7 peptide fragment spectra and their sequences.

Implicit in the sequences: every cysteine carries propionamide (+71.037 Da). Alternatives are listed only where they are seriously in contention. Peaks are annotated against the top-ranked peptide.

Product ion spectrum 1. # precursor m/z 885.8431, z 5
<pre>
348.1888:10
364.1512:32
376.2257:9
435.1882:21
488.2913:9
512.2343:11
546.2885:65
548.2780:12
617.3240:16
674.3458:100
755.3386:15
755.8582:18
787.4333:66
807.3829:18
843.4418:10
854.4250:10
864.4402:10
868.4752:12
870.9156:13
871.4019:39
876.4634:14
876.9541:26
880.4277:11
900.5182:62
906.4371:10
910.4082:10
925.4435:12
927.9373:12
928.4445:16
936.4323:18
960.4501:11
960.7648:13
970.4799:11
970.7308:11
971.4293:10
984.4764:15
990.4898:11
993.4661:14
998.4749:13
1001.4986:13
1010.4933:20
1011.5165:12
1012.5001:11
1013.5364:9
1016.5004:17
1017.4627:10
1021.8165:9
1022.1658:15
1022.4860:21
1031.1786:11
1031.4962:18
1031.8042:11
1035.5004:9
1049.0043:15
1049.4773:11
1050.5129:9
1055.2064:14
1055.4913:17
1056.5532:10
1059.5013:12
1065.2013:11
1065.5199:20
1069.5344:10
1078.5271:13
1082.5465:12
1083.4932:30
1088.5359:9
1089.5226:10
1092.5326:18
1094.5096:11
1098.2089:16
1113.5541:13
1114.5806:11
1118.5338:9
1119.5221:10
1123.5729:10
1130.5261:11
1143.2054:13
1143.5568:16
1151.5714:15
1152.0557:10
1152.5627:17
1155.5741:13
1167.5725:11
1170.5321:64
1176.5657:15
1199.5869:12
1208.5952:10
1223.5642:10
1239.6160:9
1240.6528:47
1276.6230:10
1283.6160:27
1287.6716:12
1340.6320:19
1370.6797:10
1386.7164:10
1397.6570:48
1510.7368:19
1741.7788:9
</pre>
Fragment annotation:
y8	674.3458
y9	787.4333
y6	546.2885
y10	900.5182
b3	364.1512
b4	435.1882
y7	617.3240
y21++	1151.5714
y13	1287.6716
b5	548.2780
y22-NH3++	1199.5869
y20-NH3++	1069.5344
y4	348.1888
Possible sequences:
1) AYEALYNFSHFNPVQTQIFHTLYHTDCNVLLGAPTGSGK (90%)
Theoretical neutral mass: 4424.1324 Da
Precursor neutral mass: 4424.179 Da

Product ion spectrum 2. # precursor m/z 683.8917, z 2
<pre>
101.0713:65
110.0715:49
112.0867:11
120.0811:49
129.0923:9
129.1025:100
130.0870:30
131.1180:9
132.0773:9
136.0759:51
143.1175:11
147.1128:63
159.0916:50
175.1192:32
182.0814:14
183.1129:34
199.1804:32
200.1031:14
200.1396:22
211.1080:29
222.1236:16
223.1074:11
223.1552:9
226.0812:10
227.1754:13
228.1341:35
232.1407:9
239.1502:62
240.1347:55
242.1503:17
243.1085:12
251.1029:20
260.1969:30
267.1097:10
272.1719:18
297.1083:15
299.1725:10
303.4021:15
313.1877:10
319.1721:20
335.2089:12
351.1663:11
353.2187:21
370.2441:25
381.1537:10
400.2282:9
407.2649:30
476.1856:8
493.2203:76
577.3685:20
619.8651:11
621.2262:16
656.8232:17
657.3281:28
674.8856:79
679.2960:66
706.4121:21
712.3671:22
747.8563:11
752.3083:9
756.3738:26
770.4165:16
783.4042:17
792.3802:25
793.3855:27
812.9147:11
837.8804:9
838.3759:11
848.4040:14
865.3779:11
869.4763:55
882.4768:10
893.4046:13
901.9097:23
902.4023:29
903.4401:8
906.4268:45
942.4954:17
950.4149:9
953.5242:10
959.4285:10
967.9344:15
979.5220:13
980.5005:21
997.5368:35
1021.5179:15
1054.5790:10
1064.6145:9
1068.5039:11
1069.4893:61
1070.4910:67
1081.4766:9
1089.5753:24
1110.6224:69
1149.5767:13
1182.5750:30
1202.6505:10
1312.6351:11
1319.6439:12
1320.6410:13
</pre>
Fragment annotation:
y1-H2O	129.1025
prec-H2O++	674.8856
y9	1110.6224
a1	101.0713
y1	147.1128
b2-H2O	239.1502
b2-NH3	240.1347
y7	869.4763
imm Y	136.0759
imm F	120.0811
y8	997.5368
y3	407.2649
y2	260.1969
y1-NH3	130.0870
b3	370.2441
b9-H2O	1089.5753
y8-NH3	980.5005
y6	706.4121
b3-NH3	353.2187
y5	577.3685
b8-H2O	942.4954
y8-H2O	979.5220
y10++	619.8651
b10-H2O	1202.6505
Possible sequences:
1) QKLQYEGIFIK (99%)
Theoretical neutral mass: 1365.7656 Da
Precursor neutral mass: 1365.769 Da

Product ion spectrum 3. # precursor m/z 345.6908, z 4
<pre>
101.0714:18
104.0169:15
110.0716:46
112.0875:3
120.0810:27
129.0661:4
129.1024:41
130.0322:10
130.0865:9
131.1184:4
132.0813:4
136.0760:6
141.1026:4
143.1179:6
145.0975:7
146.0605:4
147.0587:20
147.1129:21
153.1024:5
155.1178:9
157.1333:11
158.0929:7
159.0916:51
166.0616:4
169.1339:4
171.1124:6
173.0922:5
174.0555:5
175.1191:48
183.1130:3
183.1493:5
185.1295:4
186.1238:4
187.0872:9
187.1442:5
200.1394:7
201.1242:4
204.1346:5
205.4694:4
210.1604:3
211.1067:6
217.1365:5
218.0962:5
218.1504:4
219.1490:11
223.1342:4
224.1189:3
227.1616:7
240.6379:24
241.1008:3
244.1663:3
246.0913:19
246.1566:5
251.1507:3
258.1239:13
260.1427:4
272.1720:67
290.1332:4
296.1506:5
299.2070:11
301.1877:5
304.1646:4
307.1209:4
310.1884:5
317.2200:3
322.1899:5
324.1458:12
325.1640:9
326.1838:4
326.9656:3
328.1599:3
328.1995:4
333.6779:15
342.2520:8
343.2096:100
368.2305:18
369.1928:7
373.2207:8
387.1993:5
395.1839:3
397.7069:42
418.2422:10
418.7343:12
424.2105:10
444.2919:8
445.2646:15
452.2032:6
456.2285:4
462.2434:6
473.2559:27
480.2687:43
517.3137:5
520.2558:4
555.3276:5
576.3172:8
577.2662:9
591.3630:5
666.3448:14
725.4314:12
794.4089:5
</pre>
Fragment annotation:
y3	343.2096
imm W	159.0916
y1	175.1191
imm H	110.0716
y4	480.2687
y7++	397.7069
b4	473.2559
y4++	240.6379
int. AC	246.0913
int. GA-CO	101.0714
y5++	333.6779
y5	666.3448
int. AW	258.1239
int. WH	324.1458
b3	299.2070
y5-NH3++	325.1640
y6++	369.1928
y1-NH3	158.0929
int. VA-CO	143.1179
int. VA	171.1124
int. GAWH	452.2032
int. AC-CO	218.0962
int. WH-CO	296.1506
y7	794.4089
y2	246.1566
y3-NH3	326.1838
int. GA	129.0661
b4-NH3	456.2285
b3-H2O++	141.1026
int. AWH	395.1839
imm R-NH3	112.0875
b2-H2O	210.1604
Possible sequences:
1) KVACIGAWHPAR (99%)
Theoretical neutral mass: 1378.7292 Da
Precursor neutral mass: 1378.734 Da

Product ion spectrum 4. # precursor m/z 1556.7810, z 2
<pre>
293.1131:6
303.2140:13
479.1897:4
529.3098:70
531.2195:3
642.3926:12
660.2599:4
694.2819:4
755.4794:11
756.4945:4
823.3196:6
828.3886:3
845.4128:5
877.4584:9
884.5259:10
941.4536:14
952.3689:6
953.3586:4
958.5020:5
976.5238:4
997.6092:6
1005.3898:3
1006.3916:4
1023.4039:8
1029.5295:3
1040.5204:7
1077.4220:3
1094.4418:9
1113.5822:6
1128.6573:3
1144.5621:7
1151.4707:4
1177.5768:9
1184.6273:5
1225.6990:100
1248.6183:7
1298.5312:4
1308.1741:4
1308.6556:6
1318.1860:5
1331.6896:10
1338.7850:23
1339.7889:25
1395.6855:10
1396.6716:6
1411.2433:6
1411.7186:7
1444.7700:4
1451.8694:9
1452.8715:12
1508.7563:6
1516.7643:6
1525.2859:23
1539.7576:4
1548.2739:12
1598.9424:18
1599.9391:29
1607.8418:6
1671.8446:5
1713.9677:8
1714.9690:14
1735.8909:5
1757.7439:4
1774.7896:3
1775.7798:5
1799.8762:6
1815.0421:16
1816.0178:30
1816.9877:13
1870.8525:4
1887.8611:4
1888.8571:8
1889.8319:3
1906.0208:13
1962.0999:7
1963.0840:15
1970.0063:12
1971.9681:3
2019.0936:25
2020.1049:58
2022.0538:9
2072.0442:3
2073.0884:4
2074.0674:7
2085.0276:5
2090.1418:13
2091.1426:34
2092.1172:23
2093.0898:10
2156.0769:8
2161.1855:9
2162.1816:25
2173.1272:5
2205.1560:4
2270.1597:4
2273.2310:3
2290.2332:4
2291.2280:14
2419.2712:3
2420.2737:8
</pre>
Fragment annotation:
y10	1225.6990
y4	529.3098
y17 iso1	2020.1049
y13 iso1	1599.9391
y17	2019.0936
y11 iso1	1339.7889
y11	1338.7850
y13	1598.9424
y15	1815.0421
y14 iso1	1714.9690
y2	303.2140
y18	2090.1418
y5	642.3926
y12 iso1	1452.8715
prec-NH3++	1548.2739
y6	755.4794
y7	884.5259
y12	1451.8694
y19	2161.1855
b9	1094.4418
y14	1713.9677
b16 iso1	1888.8571
b8	1023.4039
y21 iso1	2420.2737
y16	1962.0999
b7	952.3689
y23-H2O++	1308.6556
b2	293.1131
y8	997.6092
b6	823.3196
b15 iso1	1775.7798
b16	1887.8611
b11	1298.5312
b10	1151.4707
b8-NH3	1006.3916
y20	2290.2332
b3	479.1897
b16-NH3	1870.8525
b5	694.2819
y18-NH3	2073.0884
b15-NH3	1757.7439
y20-NH3	2273.2310
b8-H2O	1005.3898
b9-NH3	1077.4220
y21	2419.2712
int. EWSQ	531.2195
y9	1128.6573
b15	1774.7896
Possible sequences:
1) YEWSQEEAAGFTDFLLPMLELIPEKR (99%)
Theoretical neutral mass: 3111.5263 Da
Precursor neutral mass: 3111.547 Da

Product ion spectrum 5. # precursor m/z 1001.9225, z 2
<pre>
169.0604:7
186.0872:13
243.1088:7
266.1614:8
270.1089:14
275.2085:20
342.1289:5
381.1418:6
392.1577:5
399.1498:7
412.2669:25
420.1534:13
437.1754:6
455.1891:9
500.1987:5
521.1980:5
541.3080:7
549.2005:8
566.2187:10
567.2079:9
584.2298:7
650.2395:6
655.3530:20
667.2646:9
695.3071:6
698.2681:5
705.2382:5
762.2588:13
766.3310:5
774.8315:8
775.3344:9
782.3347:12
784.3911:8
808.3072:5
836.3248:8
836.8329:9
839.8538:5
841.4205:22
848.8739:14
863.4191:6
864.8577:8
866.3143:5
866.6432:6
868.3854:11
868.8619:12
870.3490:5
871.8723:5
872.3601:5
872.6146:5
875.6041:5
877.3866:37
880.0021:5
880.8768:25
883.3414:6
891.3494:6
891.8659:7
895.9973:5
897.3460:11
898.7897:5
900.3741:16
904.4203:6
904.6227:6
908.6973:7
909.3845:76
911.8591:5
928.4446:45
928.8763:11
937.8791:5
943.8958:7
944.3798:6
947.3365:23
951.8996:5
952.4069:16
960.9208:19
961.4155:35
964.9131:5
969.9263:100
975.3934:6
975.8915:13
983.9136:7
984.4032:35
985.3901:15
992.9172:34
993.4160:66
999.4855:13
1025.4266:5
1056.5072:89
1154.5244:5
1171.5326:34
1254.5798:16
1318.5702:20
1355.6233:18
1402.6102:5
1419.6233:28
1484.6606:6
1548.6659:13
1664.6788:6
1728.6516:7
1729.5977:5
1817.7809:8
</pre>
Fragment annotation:
prec-CH4SO++	969.9263
y10	1056.5072
y17++	909.3845
prec-NH3++	993.4160
y8	928.4446
y17-CH4SO++	877.3866
prec-H2O++	992.9172
y11	1171.5326
y13	1419.6233
y3	412.2669
y16++	880.8768
b9	947.3365
y7	841.4205
y12	1318.5702
y5	655.3530
y2	275.2085
y13-CH4SO	1355.6233
y17-H2O++	900.3741
y12-CH4SO	1254.5798
int. GPD	270.1089
y16-CH4SO++	848.8739
y9	999.4855
y14	1548.6659
b2	186.0872
b18++	928.8763
b6-H2O	566.2187
b6-NH3	567.2079
b7-H2O	667.2646
y14++ iso1	775.3344
b5	455.1891
y6	784.3911
y14++	774.8315
int. HK	266.1614
y17	1817.7809
b6	584.2298
b3	243.1088
y4	541.3080
int. GPDE	399.1498
b17	1728.6516
b2-NH3	169.0604
b9-CH4SO	883.3414
y14-CH4SO	1484.6606
b5-H2O	437.1754
y16-H2O++	871.8723
y18-NH3++	964.9131
int. PDETM[Oxidation]D	705.2382
y13-NH3	1402.6102
y16-NH3++	872.3601
int. PDE	342.1289
y14-NH3++	766.3310
y11-NH3	1154.5244
Possible sequences:
1) GQGPDETM[Oxidation]DGASGENEHKK (99%)
Theoretical neutral mass: 2001.8334 Da
Precursor neutral mass: 2001.830 Da

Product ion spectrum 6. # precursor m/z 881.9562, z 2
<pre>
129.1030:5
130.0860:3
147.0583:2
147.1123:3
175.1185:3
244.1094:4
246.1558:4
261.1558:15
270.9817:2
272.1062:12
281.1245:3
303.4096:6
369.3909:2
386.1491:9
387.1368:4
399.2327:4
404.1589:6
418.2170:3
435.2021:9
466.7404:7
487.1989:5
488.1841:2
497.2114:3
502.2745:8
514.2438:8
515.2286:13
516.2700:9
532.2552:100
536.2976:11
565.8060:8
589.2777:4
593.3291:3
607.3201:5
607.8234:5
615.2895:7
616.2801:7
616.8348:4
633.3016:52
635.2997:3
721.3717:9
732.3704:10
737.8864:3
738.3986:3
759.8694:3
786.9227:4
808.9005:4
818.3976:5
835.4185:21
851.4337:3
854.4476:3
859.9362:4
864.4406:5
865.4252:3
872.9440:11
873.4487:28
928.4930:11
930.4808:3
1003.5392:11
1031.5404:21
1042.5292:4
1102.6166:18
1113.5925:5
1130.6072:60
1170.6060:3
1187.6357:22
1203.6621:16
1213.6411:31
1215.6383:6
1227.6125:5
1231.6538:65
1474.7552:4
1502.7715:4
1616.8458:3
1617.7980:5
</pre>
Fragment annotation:
y4	532.2552
b11	1231.6538
b10	1130.6072
y5	633.3016
b11-H2O	1213.6411
prec-NH3++	873.4487
b9	1031.5404
b7	835.4185
a10	1102.6166
a11	1203.6621
y2	261.1558
y4-NH3	515.2286
int. PC	272.1062
y8	928.4930
prec-H2O++	872.9440
a9	1003.5392
b4	536.2976
y6	732.3704
y3	435.2021
b6	721.3717
b9++	516.2700
int. PCN	386.1491
b10++	565.8060
y4-H2O	514.2438
y5-H2O	615.2895
y5-NH3	616.2801
b8++	466.7404
b7-NH3	818.3976
b11-NH3++	607.8234
b11-H2O++	607.3201
y11	1227.6125
y1-H2O	129.1030
b10-NH3	1113.5925
int. TPCN	487.1989
b14++	808.9005
b13	1502.7715
a13	1474.7552
int. PC-CO	244.1094
b3	399.2327
y9	1042.5292
b7++	418.2170
y1	147.1123
y10	1170.6060
y1-NH3	130.0860
Possible sequences:
1) RELHGQNPVVTPCNK (99%)
Theoretical neutral mass: 1761.8944 Da
Precursor neutral mass: 1761.898 Da

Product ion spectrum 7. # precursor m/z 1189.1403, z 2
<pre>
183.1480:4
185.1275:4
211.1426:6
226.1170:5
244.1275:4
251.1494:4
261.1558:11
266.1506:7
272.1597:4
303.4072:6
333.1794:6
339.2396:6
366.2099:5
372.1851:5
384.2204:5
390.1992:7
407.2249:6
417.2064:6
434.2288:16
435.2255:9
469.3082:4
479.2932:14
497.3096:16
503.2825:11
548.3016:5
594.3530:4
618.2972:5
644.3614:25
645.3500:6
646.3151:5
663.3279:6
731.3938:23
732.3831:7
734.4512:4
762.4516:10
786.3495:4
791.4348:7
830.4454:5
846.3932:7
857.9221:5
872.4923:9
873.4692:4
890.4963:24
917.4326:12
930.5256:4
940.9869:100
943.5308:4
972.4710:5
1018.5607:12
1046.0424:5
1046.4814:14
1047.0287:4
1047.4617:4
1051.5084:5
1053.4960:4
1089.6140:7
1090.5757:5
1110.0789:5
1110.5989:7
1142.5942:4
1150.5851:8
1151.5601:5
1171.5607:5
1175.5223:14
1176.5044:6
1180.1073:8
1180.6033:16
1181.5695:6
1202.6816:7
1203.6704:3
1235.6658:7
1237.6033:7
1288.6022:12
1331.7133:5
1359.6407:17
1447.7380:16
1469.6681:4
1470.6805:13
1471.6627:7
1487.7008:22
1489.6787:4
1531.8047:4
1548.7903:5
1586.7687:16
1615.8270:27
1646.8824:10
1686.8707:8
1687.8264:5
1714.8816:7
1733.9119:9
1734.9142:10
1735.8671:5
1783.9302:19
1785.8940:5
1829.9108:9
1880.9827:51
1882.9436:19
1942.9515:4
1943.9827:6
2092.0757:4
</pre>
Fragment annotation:
y18++	940.9869
y18	1880.9827
y15	1615.8270
y6	644.3614
y7	731.3938
y17	1783.9302
y4	434.2288
prec-NH3++	1180.6033
y13	1447.7380
b5	497.3096
b5-H2O	479.2932
b8	762.4516
b16	1646.8824
b17 iso1	1734.9142
b17	1733.9119
y16	1686.8707
prec-H2O++	1180.1073
y11	1235.6658
int. PPA	266.1506
y3	333.1794
int. KPL	339.2396
int. PL	211.1426
y20++	1046.0424
y8	830.4454
b4	384.2204
b4-H2O	366.2099
b10	930.5256
int. ITG	272.1597
y9	943.5308
b6	594.3530
int. PL-CO	183.1480
Possible sequences:
1) ASKPLPPAPAPDEYLVSPITGEK (99%)
Theoretical neutral mass: 2376.2577 Da
Precursor neutral mass: 2376.266 Da

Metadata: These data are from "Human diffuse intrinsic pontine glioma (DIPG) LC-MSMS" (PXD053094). The sample derives from Homo sapiens. Whole-cell lysates of DIPG cells immunoprecipitated with anti-Flag affinity gel, eluates run on SDS-PAGE, Coomassie-stained bands excised, in-gel digested and analysed by LC-MS/MS on a Q Exactive HF; database search against human UniProt at 1% FDR. Experimental condition: material: anti-Flag immunoprecipitate from whole-cell lysate; extract: Flag affinity pull-down, SDS-PAGE gel bands. Proteins were digested with trypsin. Fragmentation by HCD; spectra measured on Q Exactive HF.